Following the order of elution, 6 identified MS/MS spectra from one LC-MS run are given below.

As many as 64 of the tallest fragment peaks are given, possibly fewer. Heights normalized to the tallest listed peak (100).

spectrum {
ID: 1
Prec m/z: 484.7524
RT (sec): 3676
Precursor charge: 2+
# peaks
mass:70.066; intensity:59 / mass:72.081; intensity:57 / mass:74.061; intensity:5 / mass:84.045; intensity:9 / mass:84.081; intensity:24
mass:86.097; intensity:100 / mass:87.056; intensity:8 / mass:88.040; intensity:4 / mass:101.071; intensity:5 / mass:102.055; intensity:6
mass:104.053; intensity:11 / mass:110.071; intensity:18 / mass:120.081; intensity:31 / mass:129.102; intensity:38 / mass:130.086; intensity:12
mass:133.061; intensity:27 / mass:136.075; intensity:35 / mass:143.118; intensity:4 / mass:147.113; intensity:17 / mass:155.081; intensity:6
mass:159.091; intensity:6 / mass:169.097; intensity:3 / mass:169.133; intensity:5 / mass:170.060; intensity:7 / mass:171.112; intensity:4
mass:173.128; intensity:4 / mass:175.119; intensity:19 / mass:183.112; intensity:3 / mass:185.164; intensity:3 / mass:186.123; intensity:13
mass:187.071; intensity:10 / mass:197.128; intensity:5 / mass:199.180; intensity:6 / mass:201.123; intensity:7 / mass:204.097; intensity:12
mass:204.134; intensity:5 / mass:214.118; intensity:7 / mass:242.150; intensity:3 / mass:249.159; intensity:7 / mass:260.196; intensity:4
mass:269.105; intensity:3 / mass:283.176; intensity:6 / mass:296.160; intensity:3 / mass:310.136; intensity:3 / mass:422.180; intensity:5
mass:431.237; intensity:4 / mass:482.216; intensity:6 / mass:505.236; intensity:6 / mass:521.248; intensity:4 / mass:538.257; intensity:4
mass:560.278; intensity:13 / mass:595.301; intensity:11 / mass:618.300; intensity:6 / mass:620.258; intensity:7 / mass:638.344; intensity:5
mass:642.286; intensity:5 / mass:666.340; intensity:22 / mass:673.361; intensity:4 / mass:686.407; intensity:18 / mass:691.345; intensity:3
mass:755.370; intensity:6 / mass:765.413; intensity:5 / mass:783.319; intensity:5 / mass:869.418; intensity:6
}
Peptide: HMGGVLAVAN - 0.99
Modifications: none | Formula: C41H69N13O12S | Theoretical neutral mass: 967.4909 Da | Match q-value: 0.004 | Order taken from the database: H1-M2, G3-V5
Matched peaks: y1+ 133.061, y2+ 204.097, b2+ 269.105, b5+ 482.216, b6+ 595.301, b7+ 666.340, b8+ 765.413, y2-NH3+ 187.071, a7+ 638.344, internal GGV 214.118, internal AVA 242.150, imm. V 72.081, imm. L/I 86.097, imm. N 87.056, imm. M 104.053, imm. H 110.071

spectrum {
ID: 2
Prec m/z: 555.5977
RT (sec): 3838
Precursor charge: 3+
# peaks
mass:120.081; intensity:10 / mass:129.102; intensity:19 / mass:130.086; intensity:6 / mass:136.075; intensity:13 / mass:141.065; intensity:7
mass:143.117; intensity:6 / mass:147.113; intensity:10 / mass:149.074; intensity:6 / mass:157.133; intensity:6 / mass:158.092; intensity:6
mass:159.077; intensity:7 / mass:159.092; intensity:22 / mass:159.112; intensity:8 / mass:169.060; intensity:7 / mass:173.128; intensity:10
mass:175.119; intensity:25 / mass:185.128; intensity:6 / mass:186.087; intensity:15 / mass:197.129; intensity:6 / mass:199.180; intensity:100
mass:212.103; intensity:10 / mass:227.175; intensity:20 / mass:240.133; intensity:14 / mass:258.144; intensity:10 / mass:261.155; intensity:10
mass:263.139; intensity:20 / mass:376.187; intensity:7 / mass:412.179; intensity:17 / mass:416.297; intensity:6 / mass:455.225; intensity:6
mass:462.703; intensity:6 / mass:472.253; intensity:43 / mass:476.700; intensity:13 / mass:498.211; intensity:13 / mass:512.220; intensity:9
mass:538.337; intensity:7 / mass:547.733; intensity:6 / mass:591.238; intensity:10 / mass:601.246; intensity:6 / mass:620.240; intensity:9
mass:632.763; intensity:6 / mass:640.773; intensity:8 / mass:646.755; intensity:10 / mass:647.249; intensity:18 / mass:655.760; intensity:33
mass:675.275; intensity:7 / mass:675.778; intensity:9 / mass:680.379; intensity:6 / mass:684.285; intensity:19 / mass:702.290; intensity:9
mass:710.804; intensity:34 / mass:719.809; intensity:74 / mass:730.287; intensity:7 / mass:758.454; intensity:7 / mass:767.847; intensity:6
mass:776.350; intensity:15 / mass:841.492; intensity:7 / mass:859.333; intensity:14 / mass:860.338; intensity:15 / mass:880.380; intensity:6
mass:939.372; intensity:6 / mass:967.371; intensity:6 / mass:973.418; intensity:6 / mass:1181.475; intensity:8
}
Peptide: LIASVADDEAAVPNNK plus a calcium ion in place of two protons (+37.947 Da), site not determined - 0.90
Matched peaks: y1+ 147.113, y2+ 261.155, y4+ 472.253, y9++ 498.211, y11+ 1181.475, y11++ 591.238, y12++ 640.773, y13++ 684.285, y14++ 719.809, y15++ 776.350, b2+ 227.175, y1-H2O+ 129.102, y1-NH3+ 130.086, y4-NH3+ 455.225, y13-H2O++ 675.275, y13-NH3++ 675.778, y14-H2O++ 710.804, y15-NH3++ 767.847, a2+ 199.180, internal AS-H2O 141.065, internal IA-CO 157.133, internal AS 159.077, internal IA 185.128, internal VP 197.129, internal PN 212.103, internal ASV-H2O 240.133, internal ASV 258.144

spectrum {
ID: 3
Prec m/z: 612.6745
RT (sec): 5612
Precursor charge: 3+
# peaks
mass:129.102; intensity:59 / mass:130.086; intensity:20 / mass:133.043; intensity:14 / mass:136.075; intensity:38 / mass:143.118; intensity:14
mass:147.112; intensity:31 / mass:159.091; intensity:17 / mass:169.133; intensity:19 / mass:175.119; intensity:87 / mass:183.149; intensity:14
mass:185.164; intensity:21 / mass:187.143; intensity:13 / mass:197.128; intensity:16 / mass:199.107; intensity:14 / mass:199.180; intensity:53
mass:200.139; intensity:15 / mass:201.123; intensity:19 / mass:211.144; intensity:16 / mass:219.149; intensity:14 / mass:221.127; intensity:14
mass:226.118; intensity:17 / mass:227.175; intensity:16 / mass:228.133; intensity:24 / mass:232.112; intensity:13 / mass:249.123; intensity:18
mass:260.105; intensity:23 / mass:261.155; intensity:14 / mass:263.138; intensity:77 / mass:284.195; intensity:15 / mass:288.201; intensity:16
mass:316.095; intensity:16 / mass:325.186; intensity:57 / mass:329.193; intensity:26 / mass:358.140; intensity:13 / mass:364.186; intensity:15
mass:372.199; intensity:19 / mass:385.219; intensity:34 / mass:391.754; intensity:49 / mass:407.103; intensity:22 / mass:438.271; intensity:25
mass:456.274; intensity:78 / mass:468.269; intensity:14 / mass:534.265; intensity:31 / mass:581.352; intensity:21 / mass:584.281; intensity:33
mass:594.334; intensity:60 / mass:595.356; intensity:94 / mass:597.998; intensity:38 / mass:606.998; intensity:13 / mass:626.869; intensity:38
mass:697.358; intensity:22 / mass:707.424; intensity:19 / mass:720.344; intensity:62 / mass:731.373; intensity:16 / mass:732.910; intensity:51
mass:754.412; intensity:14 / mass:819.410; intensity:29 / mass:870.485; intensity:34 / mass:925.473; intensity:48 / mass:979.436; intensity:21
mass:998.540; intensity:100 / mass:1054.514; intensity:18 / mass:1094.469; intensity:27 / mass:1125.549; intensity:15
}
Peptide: TNRPDLIDEALLRPGR - 0.99
Modifications: none | Formula: C78H134N26O25 | Theoretical neutral mass: 1835.0013 Da | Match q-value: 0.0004 | Order taken from the database: T1-R3, P4-D5, I7-D8, L11-R13, P14-G15
Matched peaks: y1+ 175.119, y3+ 329.193, y7++ 391.754, y8++ 456.274, y11++ 626.869, y13++ 732.910, b3+ 372.199, b5+ 584.281, b6+ 697.358, b8+ 925.473, b9+ 1054.514, b10+ 1125.549, b13++ 754.412, y4-NH3+ 468.269, y5-NH3+ 581.352, prec-NH3+++ 606.998

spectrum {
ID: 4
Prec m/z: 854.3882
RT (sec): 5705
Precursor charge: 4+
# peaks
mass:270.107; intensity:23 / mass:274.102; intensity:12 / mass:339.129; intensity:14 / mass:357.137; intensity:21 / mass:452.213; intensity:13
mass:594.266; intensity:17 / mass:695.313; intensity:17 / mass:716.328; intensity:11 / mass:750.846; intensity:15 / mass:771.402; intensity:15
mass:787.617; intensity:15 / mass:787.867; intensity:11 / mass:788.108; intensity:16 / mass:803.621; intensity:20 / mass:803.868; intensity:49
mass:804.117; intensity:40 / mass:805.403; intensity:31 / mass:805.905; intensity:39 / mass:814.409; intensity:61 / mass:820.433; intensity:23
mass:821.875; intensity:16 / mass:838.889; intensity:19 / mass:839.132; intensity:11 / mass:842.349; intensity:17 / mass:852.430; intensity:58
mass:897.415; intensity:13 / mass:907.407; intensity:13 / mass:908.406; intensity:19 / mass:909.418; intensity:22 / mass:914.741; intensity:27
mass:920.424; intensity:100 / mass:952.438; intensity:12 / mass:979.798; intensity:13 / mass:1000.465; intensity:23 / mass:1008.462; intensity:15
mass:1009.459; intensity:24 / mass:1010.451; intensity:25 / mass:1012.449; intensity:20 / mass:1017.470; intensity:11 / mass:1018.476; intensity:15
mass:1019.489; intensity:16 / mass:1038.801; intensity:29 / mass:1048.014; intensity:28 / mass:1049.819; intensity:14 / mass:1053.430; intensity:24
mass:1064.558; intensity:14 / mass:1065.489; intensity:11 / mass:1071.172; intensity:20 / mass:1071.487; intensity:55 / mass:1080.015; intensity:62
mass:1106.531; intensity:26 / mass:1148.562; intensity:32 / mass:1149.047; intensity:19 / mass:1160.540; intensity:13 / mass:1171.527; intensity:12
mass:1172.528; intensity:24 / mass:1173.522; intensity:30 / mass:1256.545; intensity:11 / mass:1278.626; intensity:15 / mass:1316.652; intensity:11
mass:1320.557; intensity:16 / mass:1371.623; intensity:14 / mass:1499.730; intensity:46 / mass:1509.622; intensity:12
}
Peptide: TTPDGSIGEMEHPENDLRPLPDVAM[Oxidation]TGTC[Carbamidomethyl]TR picked at isotope +1 - 0.90
Modifications: oxidation on M25 and carbamidomethylation on C29 | Formula: C139H225N41O53S3 | Theoretical neutral mass: 3412.5334 Da | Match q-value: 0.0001 | Order taken from the database: G5-S6, G8-E11, P13-D16, L17-D22, V23-A24, G27-R31
Matched peaks: y5+ 594.266, y6+ 695.313, y7+ 842.349, y9+ 1012.449, y15++ 852.430, y19++ 1080.015, y20++ 1148.562, y24++ 1371.623, y24+++ 914.741, y25+++ 952.438, y27+++ 1000.465, y28+++ 1038.801, y29+++ 1071.172, y29++++ 803.621, y11-CH4SO+ 1160.540, y15-CH4SO++ 820.433, y19-CH4SO++ 1048.014, y19-NH3++ 1071.487, internal PDG 270.107, internal PDGS 357.137, y29++++ M+1 803.868, y29++++ M+2 804.117

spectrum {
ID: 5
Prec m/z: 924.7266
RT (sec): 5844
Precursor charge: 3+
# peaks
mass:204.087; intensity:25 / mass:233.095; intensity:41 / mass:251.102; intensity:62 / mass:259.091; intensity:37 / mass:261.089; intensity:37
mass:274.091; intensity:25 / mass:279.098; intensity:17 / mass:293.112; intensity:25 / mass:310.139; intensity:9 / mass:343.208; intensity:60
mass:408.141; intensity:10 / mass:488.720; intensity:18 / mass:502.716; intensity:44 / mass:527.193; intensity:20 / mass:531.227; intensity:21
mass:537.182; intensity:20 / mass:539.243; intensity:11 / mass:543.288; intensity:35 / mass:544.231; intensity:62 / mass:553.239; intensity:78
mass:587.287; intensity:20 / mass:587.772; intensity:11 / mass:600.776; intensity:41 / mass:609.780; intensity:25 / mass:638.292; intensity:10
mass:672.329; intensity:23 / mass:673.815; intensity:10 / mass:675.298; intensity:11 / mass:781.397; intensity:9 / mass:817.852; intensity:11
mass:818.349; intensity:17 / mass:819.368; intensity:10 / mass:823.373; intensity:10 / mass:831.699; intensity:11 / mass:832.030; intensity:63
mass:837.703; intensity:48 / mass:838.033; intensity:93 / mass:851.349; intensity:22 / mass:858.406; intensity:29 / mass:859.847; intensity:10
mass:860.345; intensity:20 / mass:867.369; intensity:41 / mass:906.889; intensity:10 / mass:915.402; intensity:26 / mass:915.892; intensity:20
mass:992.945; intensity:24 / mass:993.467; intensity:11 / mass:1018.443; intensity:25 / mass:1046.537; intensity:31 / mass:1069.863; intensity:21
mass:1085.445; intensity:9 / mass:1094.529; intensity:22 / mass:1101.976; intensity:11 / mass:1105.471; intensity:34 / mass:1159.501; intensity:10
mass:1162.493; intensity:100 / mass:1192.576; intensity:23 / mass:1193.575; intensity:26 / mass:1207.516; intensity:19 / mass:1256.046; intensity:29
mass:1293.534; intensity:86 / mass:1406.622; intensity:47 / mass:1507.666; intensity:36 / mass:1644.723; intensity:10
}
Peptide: MEPPDGC[Carbamidomethyl]PGSVHTLMGSC[Carbamidomethyl]WEAEPAR picked at isotope +1 - 0.99
Modifications: carbamidomethylation on C7 and carbamidomethylation on C18 | Formula: C115H175N33O39S4 | Theoretical neutral mass: 2770.1608 Da | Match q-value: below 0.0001 | Order taken from the database: M1-E2, P4-C7, P8-V11, A21-E22, P23-R25
Matched peaks: y3+ 343.208, y5+ 543.288, y6+ 672.329, y7+ 858.406, y8+ 1018.443, y9+ 1105.471, y9++ 553.239, y10+ 1162.493, y11+ 1293.534, y12+ 1406.622, y13+ 1507.666, y14+ 1644.723, y18++ 992.945, y22++ 1207.516, y23++ 1256.046, y23+++ 837.703, b2+ 261.089, y9-H2O++ 544.231, a2+ 233.095, internal PPD 310.139, internal PPDGC[Carbamidomethyl] 527.193, y23+++ M+1 838.033

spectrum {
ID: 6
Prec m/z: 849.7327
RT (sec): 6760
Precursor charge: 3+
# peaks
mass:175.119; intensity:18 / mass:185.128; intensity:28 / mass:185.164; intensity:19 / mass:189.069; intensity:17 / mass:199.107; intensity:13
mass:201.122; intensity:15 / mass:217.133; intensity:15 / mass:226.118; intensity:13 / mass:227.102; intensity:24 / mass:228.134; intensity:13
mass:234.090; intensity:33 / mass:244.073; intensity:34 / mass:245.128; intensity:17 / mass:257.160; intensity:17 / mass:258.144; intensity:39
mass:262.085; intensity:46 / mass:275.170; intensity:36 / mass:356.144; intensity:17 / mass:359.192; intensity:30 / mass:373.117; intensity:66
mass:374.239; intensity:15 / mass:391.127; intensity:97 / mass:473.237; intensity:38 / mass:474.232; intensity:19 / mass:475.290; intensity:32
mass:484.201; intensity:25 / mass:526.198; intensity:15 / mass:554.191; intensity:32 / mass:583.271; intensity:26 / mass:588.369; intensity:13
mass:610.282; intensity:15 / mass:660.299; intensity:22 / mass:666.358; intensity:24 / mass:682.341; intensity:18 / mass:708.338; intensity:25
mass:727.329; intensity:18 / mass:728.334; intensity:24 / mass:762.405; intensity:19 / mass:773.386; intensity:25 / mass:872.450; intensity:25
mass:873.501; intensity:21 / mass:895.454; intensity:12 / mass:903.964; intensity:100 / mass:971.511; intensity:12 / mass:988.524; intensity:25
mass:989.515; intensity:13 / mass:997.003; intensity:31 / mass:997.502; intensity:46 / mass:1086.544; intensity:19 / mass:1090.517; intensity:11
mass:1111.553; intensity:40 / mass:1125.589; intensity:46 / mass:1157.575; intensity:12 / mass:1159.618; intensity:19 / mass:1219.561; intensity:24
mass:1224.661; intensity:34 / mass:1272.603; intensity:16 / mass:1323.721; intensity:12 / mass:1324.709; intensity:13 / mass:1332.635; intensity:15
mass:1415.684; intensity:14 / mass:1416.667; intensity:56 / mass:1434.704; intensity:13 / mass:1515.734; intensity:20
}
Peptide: C[Carbamidomethyl]TEYWPEEQVVHDGVEITVQK picked at isotope +1 - 0.99
Modifications: carbamidomethylation on C1 | Formula: C112H168N28O38S | Theoretical neutral mass: 2545.1795 Da | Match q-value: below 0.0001 | Order taken from the database: C1-T2, P6-Q9, G14-E16, Q20-K21
Matched peaks: y2+ 275.170, y3+ 374.239, y4+ 475.290, y5+ 588.369, y8+ 873.501, y9+ 988.524, y10+ 1125.589, y11+ 1224.661, y12+ 1323.721, y16++ 903.964, y17++ 997.003, b2+ 262.085, b3+ 391.127, b4+ 554.191, y2-H2O+ 257.160, y2-NH3+ 258.144, y9-NH3+ 971.511, y16-NH3++ 895.454, b2-H2O+ 244.073, b3-H2O+ 373.117, a2+ 234.090, a4+ 526.198, internal PE-CO 199.107, internal TV 201.122, internal PE 227.102, internal QV 228.134, internal PEE 356.144, internal PEEQ 484.201, internal PEEQV 583.271, internal PEEQVV 682.341, y17++ M+1 997.502

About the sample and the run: Source species: Mus musculus. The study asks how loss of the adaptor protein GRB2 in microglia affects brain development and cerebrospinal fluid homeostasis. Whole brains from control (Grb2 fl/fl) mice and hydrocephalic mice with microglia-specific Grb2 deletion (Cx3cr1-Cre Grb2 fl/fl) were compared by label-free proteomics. Sample details: material: whole brain; genotype: microglia-specific Grb2 knockout (Cx3cr1-Cre Grb2 fl/fl); health: hydrocephalus. Proteolysis: trypsin. Spectra were recorded on Q Exactive Plus using HCD fragmentation.